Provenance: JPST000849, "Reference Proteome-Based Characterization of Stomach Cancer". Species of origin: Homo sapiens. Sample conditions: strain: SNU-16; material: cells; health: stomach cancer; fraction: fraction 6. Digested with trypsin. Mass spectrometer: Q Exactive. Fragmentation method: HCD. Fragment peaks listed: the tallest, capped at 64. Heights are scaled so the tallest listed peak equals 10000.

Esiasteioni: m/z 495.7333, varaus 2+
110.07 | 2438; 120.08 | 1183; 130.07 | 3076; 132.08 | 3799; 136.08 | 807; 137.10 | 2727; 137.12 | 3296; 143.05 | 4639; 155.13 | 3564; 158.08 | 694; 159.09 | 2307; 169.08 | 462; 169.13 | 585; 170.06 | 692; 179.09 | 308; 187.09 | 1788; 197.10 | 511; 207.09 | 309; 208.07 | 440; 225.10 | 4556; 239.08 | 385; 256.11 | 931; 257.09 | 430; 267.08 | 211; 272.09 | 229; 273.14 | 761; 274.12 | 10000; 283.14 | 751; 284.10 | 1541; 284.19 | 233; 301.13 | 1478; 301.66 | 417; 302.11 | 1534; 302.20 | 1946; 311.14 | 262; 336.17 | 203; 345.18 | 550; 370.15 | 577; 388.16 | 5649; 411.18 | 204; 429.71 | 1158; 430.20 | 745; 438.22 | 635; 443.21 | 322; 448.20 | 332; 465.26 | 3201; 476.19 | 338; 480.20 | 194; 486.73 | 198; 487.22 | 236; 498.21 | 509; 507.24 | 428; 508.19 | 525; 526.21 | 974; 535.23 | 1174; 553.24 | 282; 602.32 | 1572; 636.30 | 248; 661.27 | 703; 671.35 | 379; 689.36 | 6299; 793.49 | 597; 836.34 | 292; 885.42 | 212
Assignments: 155.13 is y1, 302.20 is y2, 465.26 is y3, 602.32 is y4, 301.66 is y4(2+), 689.36 is y5, 345.18 is y5(2+), 438.22 is y6(2+), 302.11 is b2, 526.21 is b4, 836.34 is b6, 137.12 is y1-H2O, 284.19 is y2-H2O, 671.35 is y5-H2O, 336.17 is y5-H2O(2+), 429.71 is y6-NH3(2+), 284.10 is b2-H2O, 508.19 is b4-H2O, 274.12 is a2, 498.21 is a4, 486.73 is prec-H2O(2+), 487.22 is prec-NH3(2+), 197.10 is int(SH-CO), 207.09 is int(SH-H2O), 225.10 is int(SH), 273.14 is int(HY-CO), 283.14 is int(YF-CO), 301.13 is int(HY), 311.14 is int(YF), 370.15 is int(SHY-H2O), 388.16 is int(SHY), 411.18 is int(WSH), 448.20 is int(HYF), 535.23 is int(SHYF), 110.07 is imm(H), 120.08 is imm(F), 136.08 is imm(Y), 159.09 is imm(W)
Sequence: DWSHYFK[+8.0142] (0.99)
PTMs: a heavy SILAC label on K7
Chemical formula: C42[13C]6H59N9[15N]2O12
Calculated monoisotopic mass: 989.4487 Da
Cleavages seen: 6 of 6
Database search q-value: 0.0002
Protein match: Keratin, type I cytoskeletal 18 (KRT18, P05783)
Location: 125-131
Observed mass: 989.452 Da